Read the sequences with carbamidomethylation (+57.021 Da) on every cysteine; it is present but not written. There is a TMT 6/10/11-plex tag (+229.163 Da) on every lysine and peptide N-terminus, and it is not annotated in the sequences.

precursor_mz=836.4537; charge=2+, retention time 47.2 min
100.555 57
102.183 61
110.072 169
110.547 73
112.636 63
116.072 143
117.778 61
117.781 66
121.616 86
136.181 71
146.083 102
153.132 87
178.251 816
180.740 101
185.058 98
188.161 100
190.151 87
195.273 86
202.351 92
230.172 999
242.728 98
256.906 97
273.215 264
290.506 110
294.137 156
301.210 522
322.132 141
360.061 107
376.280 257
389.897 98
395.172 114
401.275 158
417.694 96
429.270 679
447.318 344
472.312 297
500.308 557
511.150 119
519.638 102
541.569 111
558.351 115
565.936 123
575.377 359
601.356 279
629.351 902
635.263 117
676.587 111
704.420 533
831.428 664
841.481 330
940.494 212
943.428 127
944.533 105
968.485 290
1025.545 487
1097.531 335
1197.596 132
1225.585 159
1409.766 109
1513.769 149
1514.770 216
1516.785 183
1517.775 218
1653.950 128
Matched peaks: 376.280 y1+ | 447.318 y2+ | 575.377 y3+ | 704.420 y4+ | 841.481 y5+ | 301.210 b1+ | 429.270 b2+ | 500.308 b3+ | 629.351 b4+ | 831.428 b5+ | 968.485 b6+ | 1097.531 b7+ | 1225.585 b8+ | 558.351 y3-NH3+ | 1025.545 y6-H2O+ | 273.215 a1+ | 401.275 a2+ | 472.312 a3+ | 601.356 a4+ | 940.494 a6+ | 1197.596 a8+ | 395.172 int. HEQ | 110.072 immonium H | 230.172 whole tag
Proposed peptides:
  AQAEW[Oxidation]HEQAK - 0.90
Modified residues: oxidation on W5 | Chemical formula: C68[13C]8H116N18[15N]2O22 | Calculated mass: 1670.8782 Da | Cleavages seen: 9 of 9 | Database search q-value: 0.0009 | Protein match: Major membrane immunogen, membrane-anchored lipoprotein (Dhaf_1503, B8FP30) | Protein's organism: Desulfitobacterium hafniense | Order not fixed by the main ion series: none

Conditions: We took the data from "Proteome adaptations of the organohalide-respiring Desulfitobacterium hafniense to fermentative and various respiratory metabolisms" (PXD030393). Origin (species): Desulfitobacterium hafniense DCB-2. Sample details: strain: DCB-2; material: cells; extract: OFF-Gel peptide fraction; fraction: 05. Protein digestion was performed with trypsin. The instrument in this experiment was Orbitrap Fusion Lumos; ions were fragmented by HCD.